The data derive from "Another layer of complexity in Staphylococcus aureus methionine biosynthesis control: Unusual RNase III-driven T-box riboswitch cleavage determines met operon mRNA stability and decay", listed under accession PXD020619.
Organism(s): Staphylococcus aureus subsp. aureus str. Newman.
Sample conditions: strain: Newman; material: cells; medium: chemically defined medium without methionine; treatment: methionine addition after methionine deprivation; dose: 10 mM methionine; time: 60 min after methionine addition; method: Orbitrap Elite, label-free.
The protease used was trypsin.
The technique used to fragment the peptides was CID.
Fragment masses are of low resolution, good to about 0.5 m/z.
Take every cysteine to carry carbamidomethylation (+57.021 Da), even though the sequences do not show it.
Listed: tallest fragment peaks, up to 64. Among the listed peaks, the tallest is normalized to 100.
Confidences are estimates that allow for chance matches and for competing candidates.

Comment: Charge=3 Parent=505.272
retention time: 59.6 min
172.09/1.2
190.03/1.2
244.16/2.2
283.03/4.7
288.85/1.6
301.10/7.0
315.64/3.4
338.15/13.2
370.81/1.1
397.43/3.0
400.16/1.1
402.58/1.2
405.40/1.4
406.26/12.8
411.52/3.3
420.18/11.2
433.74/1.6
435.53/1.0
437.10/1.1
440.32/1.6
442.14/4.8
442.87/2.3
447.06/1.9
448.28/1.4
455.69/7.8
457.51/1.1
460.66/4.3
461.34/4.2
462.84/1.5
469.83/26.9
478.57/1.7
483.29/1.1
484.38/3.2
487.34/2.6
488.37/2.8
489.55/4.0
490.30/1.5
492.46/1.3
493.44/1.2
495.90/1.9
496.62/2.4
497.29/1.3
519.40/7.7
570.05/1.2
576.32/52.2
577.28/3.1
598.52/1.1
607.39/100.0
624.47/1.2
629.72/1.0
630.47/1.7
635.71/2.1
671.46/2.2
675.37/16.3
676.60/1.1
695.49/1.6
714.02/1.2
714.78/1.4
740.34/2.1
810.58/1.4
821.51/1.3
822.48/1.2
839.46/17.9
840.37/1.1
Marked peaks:
y2	244.16
y4	519.40
y5	576.32
y6	675.37
y6^2	338.15
y11^2	607.39
y12^2	671.46
b3	301.10
b7	740.34
b8	839.46
b8^2	420.18
b9^2	469.83
b3-H2O	283.03
y5 M+1	577.28
b8 M+1	840.37
Top hit: DGQPVDKVVGFQPK (almost certain, 99%)
Formula: C68H108N18O21
Explained intensity: 71%
Bond coverage: 7 of 13
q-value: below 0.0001
Source protein: Thioredoxin (trxA, P0A0K6)
Position in protein: 80-93